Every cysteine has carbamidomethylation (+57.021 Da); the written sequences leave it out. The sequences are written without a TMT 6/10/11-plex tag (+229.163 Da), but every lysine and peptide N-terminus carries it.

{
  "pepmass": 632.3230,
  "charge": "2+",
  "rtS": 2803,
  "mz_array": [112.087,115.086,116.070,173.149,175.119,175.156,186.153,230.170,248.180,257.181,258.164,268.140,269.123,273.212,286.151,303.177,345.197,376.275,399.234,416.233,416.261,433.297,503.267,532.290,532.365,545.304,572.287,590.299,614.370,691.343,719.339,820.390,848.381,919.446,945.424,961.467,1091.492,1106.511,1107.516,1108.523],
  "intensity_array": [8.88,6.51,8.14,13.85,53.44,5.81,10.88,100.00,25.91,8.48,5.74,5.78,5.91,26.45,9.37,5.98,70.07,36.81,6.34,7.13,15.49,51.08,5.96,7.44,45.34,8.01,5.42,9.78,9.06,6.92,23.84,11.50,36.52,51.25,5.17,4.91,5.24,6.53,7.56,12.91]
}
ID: N(deam)ASSEEIQR (confidence 0.99)
Modifications: deamidation on N1 | Calculated mass: 1262.6305 Da | Error: +0.7 ppm | Matched intensity: 59% | Precursor neutral mass: 1262.631 Da
Assigned peaks:
175.12,y1
303.18,y2
416.26,y3
545.30,y4
919.45,y8
345.20,b1
416.23,b2
503.27,b3
590.30,b4
719.34,b5
848.38,b6
961.47,b7
286.15,y2-NH3
399.23,y3-NH3
572.29,b4-H2O
691.34,a5
820.39,a6
112.09,imm(R-NH3)
230.17,whole tag

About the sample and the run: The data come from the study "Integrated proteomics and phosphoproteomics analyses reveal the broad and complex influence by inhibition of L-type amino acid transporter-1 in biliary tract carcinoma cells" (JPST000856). The sample originates from Homo sapiens. Sample conditions: strain: KKU-055; material: biliary tract cancer cells; extract: whole proteome. The peptides come from proteins digested with trypsin. Instrument used: Q Exactive.